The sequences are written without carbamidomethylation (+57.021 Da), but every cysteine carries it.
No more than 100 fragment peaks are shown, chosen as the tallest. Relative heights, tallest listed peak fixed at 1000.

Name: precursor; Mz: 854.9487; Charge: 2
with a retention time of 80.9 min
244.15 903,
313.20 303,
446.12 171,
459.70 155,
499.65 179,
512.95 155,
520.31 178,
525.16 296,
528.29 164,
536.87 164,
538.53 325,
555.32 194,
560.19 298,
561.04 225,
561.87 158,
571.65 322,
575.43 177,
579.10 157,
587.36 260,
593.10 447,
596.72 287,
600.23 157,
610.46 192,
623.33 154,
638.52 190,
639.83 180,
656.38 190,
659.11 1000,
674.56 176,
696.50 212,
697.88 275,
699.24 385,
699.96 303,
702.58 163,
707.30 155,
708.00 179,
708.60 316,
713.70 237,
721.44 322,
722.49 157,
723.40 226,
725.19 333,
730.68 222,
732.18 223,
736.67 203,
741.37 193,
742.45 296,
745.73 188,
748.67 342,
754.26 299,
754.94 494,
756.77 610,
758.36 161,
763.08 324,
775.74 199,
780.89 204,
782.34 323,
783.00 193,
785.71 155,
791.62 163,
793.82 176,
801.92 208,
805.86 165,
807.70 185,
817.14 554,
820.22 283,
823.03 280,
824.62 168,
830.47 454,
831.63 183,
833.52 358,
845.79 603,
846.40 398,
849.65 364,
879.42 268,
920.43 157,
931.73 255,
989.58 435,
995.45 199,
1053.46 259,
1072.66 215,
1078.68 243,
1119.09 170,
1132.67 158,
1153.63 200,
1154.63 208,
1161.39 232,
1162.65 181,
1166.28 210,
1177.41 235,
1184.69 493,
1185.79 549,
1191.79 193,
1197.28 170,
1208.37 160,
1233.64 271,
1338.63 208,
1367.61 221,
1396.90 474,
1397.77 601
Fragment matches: y(2) +PQ = 244.15 | y(7) = 830.47 | y(11) = 1184.69 | y(11)^2+ = 593.10 | y(13) +PD = 1396.90 | y(13)^2+ = 699.24 | y(14)^2+ +Q = 763.08 | b(3) +SPQ = 313.20 | b(5) +PD = 525.16 | b(7) +PV = 721.44 | b(9) +GT = 879.42 | a(12) = 1162.65 | parent-H2O^2+ = 845.79 | b(7) isotope = 722.49 | y(7) isotope = 831.63
Candidate sequences:
1. SPQPDPVGTPTIFKPQ - probable, 95%
Chemical formula: C78H121N19O24
Share of listed intensity explained: 21%
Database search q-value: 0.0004
From protein: Proliferation marker protein Ki-67 (MKI67, P46013)
Specificity: one end was not made by the enzyme
Stretches of unproven order: S1-P2, P4-D5, P6-V7, G8-T9, P10-K14, P15-Q16

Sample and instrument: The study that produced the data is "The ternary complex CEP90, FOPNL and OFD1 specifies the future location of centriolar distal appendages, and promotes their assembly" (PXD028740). Sample source (organism): Homo sapiens. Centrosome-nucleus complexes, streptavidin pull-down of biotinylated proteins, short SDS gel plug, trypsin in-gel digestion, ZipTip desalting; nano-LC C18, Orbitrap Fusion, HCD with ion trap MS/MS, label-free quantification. The sample: strain: HEK293 Flp-In T-REx; material: centrosome-nucleus complexes; extract: streptavidin pull-down (BioID). The digest was prepared with trypsin. For these measurements the instrument was Orbitrap Fusion and fragmentation was done by CID. Low-resolution MS/MS; allow 0.5 m/z on fragment masses.